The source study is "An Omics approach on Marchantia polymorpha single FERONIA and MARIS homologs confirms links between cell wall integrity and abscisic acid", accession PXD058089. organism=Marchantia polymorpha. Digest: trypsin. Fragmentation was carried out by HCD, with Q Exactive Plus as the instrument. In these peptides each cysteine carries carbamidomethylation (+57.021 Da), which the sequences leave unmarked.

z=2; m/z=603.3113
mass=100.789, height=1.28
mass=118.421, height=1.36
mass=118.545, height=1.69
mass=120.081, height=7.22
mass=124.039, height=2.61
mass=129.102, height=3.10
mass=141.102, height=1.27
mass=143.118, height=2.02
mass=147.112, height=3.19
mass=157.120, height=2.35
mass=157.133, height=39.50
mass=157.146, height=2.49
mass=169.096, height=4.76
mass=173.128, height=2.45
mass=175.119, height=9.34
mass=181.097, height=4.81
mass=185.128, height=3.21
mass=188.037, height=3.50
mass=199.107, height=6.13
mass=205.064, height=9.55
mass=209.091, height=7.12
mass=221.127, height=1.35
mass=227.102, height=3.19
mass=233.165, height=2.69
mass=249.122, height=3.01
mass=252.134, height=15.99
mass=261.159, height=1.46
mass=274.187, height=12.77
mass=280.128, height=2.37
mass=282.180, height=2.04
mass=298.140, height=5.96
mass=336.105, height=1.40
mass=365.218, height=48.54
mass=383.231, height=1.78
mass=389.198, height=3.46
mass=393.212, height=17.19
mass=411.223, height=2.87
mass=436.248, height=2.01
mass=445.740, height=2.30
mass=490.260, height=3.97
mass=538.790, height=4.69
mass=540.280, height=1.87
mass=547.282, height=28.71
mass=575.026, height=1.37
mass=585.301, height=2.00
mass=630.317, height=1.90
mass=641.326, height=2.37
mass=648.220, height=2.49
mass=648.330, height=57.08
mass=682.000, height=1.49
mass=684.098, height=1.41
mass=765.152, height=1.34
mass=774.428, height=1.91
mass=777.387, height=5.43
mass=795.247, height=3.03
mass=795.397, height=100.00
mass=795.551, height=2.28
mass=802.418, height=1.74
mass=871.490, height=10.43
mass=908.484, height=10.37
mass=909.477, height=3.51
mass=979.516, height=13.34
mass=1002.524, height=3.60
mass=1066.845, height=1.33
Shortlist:
1. EPAIFTGSEVR | 99%
Theoretical neutral mass: 1204.6088 Da; Precursor error: -0.6 ppm; Explained intensity: 71%; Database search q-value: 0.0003; Species: Marchantia polymorpha; Precursor neutral mass: 1204.608 Da; Residues the ladder does not order: S8-E9
Fragment ions:
mass=100.789, height=1.28 = n/a
mass=118.421, height=1.36 = n/a
mass=118.545, height=1.69 = n/a
mass=120.081, height=7.22 = Imm-F
mass=124.039, height=2.61 = n/a
mass=129.102, height=3.10 = n/a
mass=141.102, height=1.27 = internal PA-CO
mass=143.118, height=2.02 = n/a
mass=147.112, height=3.19 = n/a
mass=157.120, height=2.35 = n/a
mass=157.133, height=39.50 = internal AI-CO
mass=157.146, height=2.49 = n/a
mass=169.096, height=4.76 = internal PA
mass=173.128, height=2.45 = n/a
mass=175.119, height=9.34 = y1
mass=181.097, height=4.81 = n/a
mass=185.128, height=3.21 = internal AI
mass=188.037, height=3.50 = n/a
mass=199.107, height=6.13 = a2
mass=205.064, height=9.55 = n/a
mass=209.091, height=7.12 = b2-H2O
mass=221.127, height=1.35 = internal FT-CO
mass=227.102, height=3.19 = b2
mass=233.165, height=2.69 = internal IF-CO
mass=249.122, height=3.01 = internal FT
mass=252.134, height=15.99 = n/a
mass=261.159, height=1.46 = internal IF
mass=274.187, height=12.77 = y2
mass=280.128, height=2.37 = b3-H2O
mass=282.180, height=2.04 = internal PAI
mass=298.140, height=5.96 = b3
mass=336.105, height=1.40 = n/a
mass=365.218, height=48.54 = n/a
mass=383.231, height=1.78 = n/a
mass=389.198, height=3.46 = y7-H2O^2
mass=393.212, height=17.19 = b4-H2O
mass=411.223, height=2.87 = b4
mass=436.248, height=2.01 = n/a
mass=445.740, height=2.30 = y8-H2O^2
mass=490.260, height=3.97 = y4
mass=538.790, height=4.69 = y10^2
mass=540.280, height=1.87 = b5-H2O
mass=547.282, height=28.71 = y5
mass=575.026, height=1.37 = n/a
mass=585.301, height=2.00 = n/a
mass=630.317, height=1.90 = y6-H2O
mass=641.326, height=2.37 = b6-H2O
mass=648.220, height=2.49 = n/a
mass=648.330, height=57.08 = y6
mass=682.000, height=1.49 = n/a
mass=684.098, height=1.41 = n/a
mass=765.152, height=1.34 = n/a
mass=774.428, height=1.91 = n/a
mass=777.387, height=5.43 = y7-H2O
mass=795.247, height=3.03 = n/a
mass=795.397, height=100.00 = y7
mass=795.551, height=2.28 = n/a
mass=802.418, height=1.74 = n/a
mass=871.490, height=10.43 = n/a
mass=908.484, height=10.37 = y8
mass=909.477, height=3.51 = n/a
mass=979.516, height=13.34 = y9
mass=1002.524, height=3.60 = n/a
mass=1066.845, height=1.33 = n/a